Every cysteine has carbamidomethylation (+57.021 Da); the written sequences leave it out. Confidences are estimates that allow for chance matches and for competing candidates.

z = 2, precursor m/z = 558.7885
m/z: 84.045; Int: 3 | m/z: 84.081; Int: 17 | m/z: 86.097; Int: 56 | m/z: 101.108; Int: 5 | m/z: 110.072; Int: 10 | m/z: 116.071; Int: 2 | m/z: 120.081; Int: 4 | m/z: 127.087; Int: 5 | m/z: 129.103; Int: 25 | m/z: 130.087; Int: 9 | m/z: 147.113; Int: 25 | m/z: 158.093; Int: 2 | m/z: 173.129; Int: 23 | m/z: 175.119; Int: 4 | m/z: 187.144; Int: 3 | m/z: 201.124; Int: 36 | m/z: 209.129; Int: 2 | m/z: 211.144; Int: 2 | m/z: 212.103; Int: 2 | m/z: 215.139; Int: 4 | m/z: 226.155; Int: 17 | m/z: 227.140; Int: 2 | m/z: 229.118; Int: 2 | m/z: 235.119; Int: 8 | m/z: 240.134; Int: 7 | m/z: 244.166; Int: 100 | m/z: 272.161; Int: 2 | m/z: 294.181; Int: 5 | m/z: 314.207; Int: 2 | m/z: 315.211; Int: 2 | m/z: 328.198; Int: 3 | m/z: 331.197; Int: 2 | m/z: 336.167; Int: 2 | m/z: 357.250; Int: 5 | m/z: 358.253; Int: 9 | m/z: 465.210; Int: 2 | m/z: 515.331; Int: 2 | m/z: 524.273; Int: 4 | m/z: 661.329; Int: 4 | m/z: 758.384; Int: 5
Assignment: GSITPHTEFK
Match probability: 99%
Modifications: none
Formula: C50H77N13O16
Theoretical neutral mass: 1115.5611 Da
Share of listed intensity explained: 43%
Bond coverage: 5 of 9
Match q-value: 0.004
Organism: Staphylococcus aureus
Neutral mass: 1115.562 Da
Residues whose order the peaks leave open: G1-T4, T7-E8
Explained peaks:
84.045 → Imm-E-H2O
84.081 → Imm-K-NH3
86.097 → Imm-L/I
101.108 → Imm-K
110.072 → Imm-H
120.081 → Imm-F
129.103 → y1-H2O
130.087 → y1-NH3
147.113 → y1
240.134 → b3-H2O
294.181 → y2
336.167 → int TPH
465.210 → int PHTE
524.273 → y4
661.329 → y5
758.384 → y6

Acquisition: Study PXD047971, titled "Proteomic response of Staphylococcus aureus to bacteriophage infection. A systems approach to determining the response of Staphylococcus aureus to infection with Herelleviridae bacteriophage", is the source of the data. Sample source (organism): Staphylococcus aureus. Experimental condition: strain: SA191REV (sequence type 239); material: cells; medium: LB. The digest was prepared with trypsin. Acquisition was done on Q Exactive HF.